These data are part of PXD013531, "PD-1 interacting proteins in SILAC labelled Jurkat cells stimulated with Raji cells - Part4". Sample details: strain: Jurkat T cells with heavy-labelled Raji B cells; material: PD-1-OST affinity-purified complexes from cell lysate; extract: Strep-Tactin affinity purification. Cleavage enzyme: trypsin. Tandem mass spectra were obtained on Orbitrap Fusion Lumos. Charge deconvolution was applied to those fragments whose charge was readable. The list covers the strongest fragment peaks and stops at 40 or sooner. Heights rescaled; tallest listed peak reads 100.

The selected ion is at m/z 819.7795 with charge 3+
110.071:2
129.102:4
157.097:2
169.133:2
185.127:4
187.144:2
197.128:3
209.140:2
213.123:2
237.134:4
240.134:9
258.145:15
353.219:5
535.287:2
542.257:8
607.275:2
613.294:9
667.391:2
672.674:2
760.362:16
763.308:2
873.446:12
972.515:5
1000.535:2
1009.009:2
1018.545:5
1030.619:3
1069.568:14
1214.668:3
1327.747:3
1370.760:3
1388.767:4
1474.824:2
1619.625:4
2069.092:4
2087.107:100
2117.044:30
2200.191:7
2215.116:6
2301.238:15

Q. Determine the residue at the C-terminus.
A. Arginine (R).

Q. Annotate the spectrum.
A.
185.127	y1
542.257	y5
613.294	y6
760.362	y7
873.446	y8
972.515	y9
1069.568	y10
535.287	y10 2+
2087.107	y19
2200.191	y20
2301.238	y21
157.097	b2
258.145	b3
1030.619	b9
1388.767	b13
2069.092	y19-H2O
240.134	b3-H2O
353.219	b4-H2O
1370.760	b13-H2O
129.102	a2
169.133	PV-CO internal
197.128	PV internal

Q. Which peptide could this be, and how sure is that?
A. GVTIPYR(+10)PK(+8)PSSSPVIFAGGQDR(+10)
Estimated confidence: firm
Other candidates: none

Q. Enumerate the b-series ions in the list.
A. b2, b3, b9 and b13.

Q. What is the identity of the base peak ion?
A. The annotation at m/z 2087.107 is y19, which stands for the last 19 residues (PYRPKPSSSPVIFAGGQDR), charge 1+.